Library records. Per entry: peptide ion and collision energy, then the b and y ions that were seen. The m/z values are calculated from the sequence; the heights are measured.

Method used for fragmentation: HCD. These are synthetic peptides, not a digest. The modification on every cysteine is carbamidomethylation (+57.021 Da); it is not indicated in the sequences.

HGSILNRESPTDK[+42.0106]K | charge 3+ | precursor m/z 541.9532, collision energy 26
147.113;6 [y1]
195.088;10 [b2]
282.120;3 [b3]
317.218;52 [y2]
395.204;2 [b4]
454.241;2 [b8^2]
497.757;6 [b9^2]
558.786;1 [y9^2]
596.807;2 [b11^2]
615.328;4 [y10^2]
630.346;4 [y5]
654.321;100 [b12^2]
671.870;5 [y11^2]
715.386;24 [y12^2]
717.378;3 [y6]
739.373;18 [b13^2]
743.897;64 [y13^2]

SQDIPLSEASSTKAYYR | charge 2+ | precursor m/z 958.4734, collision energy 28
175.119;4 [y1]
216.098;18 [b2]
331.125;90 [b3]
338.182;4 [y2]
444.209;12 [b4]
501.246;3 [y3]
541.262;1 [b5]
572.283;4 [y4]
631.804;6 [y11^2]
654.346;3 [b6]
736.873;86 [y13^2]
793.415;13 [y14^2]
801.425;1 [y6]
850.928;4 [y15^2]
870.420;1 [b8]
888.457;6 [y7]
975.489;10 [y8]
1046.526;14 [y9]
1175.569;9 [y10]
1262.601;19 [y11]
1375.685;8 [y12]
1472.738;100 [y13]
1700.849;3 [y15]

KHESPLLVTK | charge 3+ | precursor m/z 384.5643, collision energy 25
147.113;20 [y1]
174.118;2 [y3^2]
198.106;1 [b3^2]
230.660;8 [y4^2]
241.622;10 [b4^2]
248.160;62 [y2]
266.161;5 [b2]
290.148;49 [b5^2]
335.729;24 [y6^2]
346.690;20 [b6^2]
347.229;55 [y3]
379.245;2 [y7^2]
395.204;4 [b3]
403.232;8 [b7^2]
452.766;2 [b8^2]
460.313;100 [y4]
482.236;19 [b4]
512.295;2 [y9^2]
573.397;21 [y5]
579.289;6 [b5]
670.450;13 [y6]
692.373;32 [b6]
805.457;6 [b7]

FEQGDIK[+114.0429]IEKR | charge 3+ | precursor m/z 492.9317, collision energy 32
175.119;46 [y1]
277.118;51 [b2]
303.214;80 [y2]
394.243;29 [y5^2]
405.177;5 [b3]
432.257;58 [y3]
450.785;63 [y6^2]
508.298;25 [y7^2]
536.809;100 [y8^2]
545.341;90 [y4]
600.838;55 [y9^2]
665.360;39 [y10^2]
787.478;70 [y5]
900.562;20 [y6]
1015.589;15 [y7]
1072.611;33 [y8]

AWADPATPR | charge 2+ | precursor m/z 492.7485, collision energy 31
175.119;1 [y1]
258.124;41 [b2]
271.158;5 [y5^2]
272.172;3 [y2]
329.161;4 [b3]
373.219;1 [y3]
444.188;3 [b4]
444.257;2 [y4]
457.230;1 [y8^2]
541.309;100 [y5]
656.336;16 [y6]
727.373;46 [y7]

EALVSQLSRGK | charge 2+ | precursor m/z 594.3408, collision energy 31
201.087;31 [b2]
204.134;2 [y2]
314.171;35 [b3]
360.235;3 [y3]
388.225;8 [y7^2]
413.239;4 [b4]
437.759;10 [y8^2]
447.267;13 [y4]
494.301;15 [y9^2]
529.819;6 [y10^2]
560.352;15 [y5]
688.410;17 [y6]
741.414;1 [b7]
775.442;100 [y7]
874.510;37 [y8]
984.547;2 [b9]
987.595;9 [y9]
1041.569;1 [b10]

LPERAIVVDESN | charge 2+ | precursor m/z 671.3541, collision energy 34
133.061;88 [y1]
211.144;7 [b2]
220.093;96 [y2]
340.708;6 [b6^2]
349.135;6 [y3]
390.242;9 [b7^2]
439.777;5 [b8^2]
496.288;9 [b4]
497.290;17 [b9^2]
567.325;17 [b5]
680.409;46 [b6]
779.477;89 [b7]
878.546;53 [b8]
993.573;100 [b9]
1122.615;57 [b10]
1209.647;15 [b11]

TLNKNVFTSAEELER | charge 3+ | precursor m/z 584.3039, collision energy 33
175.119;41 [y1]
215.139;45 [b2]
304.162;20 [y2]
329.182;5 [b3]
335.698;3 [b6^2]
373.688;2 [y6^2]
409.232;3 [b7^2]
417.246;39 [y3]
457.277;11 [b4]
459.756;6 [b8^2]
467.727;3 [y8^2]
503.272;1 [b9^2]
546.288;67 [y4]
571.320;26 [b5]
670.388;57 [b6]
675.331;95 [y5]
711.865;3 [y12^2]
746.368;69 [y6]
768.886;6 [y13^2]
817.457;13 [b7]
825.428;2 [y14^2]
833.400;100 [y7]
918.504;4 [b8]
934.448;78 [y8]
1005.536;2 [b9]
1081.516;15 [y9]
1180.584;5 [y10]
1294.627;7 [y11]

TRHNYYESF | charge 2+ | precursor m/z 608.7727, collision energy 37
166.086;100 [y1]
253.118;59 [y2]
255.133;45 [b4^2]
258.156;18 [b2]
336.664;56 [b5^2]
395.215;19 [b3]
418.196;15 [b6^2]
482.717;8 [b7^2]
509.258;76 [b4]
672.321;79 [b5]
835.385;23 [b6]
964.427;32 [b7]

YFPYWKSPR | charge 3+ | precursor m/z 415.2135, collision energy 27
175.119;4 [y1]
272.172;3 [y2]
311.139;5 [b2]
337.193;4 [y5^2]
359.204;14 [y3]
408.192;1 [b3]
418.724;14 [y6^2]
467.251;100 [y7^2]
487.299;18 [y4]
540.785;20 [y8^2]
673.378;39 [y5]
836.441;15 [y6]

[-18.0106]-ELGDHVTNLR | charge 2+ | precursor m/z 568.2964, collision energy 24
175.119;14 [y1]
288.203;9 [y2]
370.214;69 [y6^2]
397.172;5 [b4]
402.246;16 [y3]
427.728;11 [y7^2]
456.238;25 [y8^2]
503.294;100 [y4]
534.231;59 [b5]
602.362;64 [y5]
633.299;56 [b6]
734.347;9 [b7]
739.421;15 [y6]
848.390;8 [b8]
961.474;13 [b9]